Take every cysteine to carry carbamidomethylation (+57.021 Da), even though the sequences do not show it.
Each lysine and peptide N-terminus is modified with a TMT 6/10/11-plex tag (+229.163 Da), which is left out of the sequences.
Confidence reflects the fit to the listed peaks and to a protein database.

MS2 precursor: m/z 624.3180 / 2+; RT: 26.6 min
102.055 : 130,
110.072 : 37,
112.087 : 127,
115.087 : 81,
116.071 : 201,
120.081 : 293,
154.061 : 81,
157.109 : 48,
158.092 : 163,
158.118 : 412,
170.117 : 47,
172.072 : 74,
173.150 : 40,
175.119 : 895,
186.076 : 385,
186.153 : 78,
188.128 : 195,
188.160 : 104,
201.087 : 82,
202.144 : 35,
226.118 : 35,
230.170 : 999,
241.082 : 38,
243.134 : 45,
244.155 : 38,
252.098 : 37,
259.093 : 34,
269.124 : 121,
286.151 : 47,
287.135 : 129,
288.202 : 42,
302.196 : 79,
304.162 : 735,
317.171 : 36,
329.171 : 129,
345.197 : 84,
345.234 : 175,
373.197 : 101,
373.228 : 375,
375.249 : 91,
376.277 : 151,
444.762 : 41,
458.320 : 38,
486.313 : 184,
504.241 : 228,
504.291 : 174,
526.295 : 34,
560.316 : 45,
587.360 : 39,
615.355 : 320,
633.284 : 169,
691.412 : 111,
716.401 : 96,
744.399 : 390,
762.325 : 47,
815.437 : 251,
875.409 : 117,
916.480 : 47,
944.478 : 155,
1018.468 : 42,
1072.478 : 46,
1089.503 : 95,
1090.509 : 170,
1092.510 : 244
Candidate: E[+14.0157]IEEEAER
Confidence: favoured
Other candidates: E[+14.0157]IEEAEER, outside chance
Two adjacent residues could be the other way round.
Assignments (top candidate):
175.119: y1
304.162: y2
504.241: y4
633.284: y5
762.325: y6
875.409: y7
373.228: b1
486.313: b2
615.355: b3
744.399: b4
944.478: b6
157.109: y1-18
158.092: y1-17
286.151: y2-18
287.135: y2-17
345.234: a1
458.320: a2
587.360: a3
716.401: a4
916.480: a6
201.087: internal EA
241.082: internal EE-18
243.134: internal IE
259.093: internal EE
102.055: Imm-E
112.087: Imm-R-17
230.170: whole tag

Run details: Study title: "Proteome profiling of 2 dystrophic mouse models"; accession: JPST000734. The sample was sourced from Mus musculus. The sample: strain: C57BL/6 background; material: tibialis anterior muscle; health: mixed: healthy and Duchenne muscular dystrophy models; time: 80 weeks of age; multiplexed genotypes: wild type, mdx, mdx52 (3 mice each); fraction: IEF fraction 26. The protease here was trypsin. MS/MS on Q Exactive, fragmentation by HCD.